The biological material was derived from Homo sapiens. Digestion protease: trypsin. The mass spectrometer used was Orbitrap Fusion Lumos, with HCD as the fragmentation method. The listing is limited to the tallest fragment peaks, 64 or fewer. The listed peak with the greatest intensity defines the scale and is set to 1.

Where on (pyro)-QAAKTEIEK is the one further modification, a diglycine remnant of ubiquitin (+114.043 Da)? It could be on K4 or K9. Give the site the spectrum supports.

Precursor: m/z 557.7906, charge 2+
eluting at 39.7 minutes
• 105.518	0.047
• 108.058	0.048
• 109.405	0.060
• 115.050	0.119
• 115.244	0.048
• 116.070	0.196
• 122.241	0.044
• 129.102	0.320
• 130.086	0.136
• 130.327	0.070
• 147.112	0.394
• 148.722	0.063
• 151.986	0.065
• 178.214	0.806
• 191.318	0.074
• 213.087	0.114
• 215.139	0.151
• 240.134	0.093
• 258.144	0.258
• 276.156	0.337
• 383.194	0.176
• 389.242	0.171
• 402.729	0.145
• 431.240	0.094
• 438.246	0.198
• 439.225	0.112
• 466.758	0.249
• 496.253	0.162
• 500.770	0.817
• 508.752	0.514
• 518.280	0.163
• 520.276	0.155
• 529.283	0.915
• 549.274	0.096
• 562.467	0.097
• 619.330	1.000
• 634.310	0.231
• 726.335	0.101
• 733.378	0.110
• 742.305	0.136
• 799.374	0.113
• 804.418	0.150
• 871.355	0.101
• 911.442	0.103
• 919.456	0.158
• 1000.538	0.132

There is a fit between y1 at 147.112, y2 at 276.156 and y5 at 619.330 and K4, and none between y1 at 147.112, y2 at 276.156 and y5 at 619.330 and K9. The modification is located at K4, i.e. (pyro)-QAAK(gg)TEIEK.

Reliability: 99%
Matched peaks: 619.330 = y5, 147.112 = y1, 276.156 = y2, 129.102 = y1-H2O, 258.144 = y2-H2O, 466.758 = y7^2, 389.242 = y3, 518.280 = y4, 496.253 = b4, 130.086 = y1-NH3, 726.335 = b6, 549.274 = prec-NH3^2, 431.240 = y6^2